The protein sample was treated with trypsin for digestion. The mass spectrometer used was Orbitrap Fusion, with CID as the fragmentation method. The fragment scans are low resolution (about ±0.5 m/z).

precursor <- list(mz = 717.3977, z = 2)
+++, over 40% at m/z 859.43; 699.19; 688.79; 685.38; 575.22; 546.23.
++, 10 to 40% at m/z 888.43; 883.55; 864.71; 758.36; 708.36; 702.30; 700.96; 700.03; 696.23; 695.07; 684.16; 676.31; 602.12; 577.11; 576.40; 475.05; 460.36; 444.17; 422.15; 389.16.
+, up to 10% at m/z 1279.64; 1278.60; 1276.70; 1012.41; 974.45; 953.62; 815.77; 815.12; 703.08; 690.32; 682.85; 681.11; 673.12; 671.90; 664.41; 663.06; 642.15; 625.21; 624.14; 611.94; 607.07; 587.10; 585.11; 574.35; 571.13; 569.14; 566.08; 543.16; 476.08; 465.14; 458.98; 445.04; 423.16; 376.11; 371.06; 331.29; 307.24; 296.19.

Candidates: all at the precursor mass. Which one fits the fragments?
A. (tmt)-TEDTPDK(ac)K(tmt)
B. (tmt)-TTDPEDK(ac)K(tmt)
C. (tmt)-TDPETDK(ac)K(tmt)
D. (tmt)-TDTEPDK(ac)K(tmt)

A = (tmt)-TEDTPDK(ac)K(tmt).

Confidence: 98%
Assigned peaks:
376.11 → y1
546.23 → y2
758.36 → y4
859.43 → y5
974.45 → y6
331.29 → b1
460.36 → b2
575.22 → b3
676.31 → b4
888.43 → b6
708.36 → parent-H2O^2
576.40 → b3+i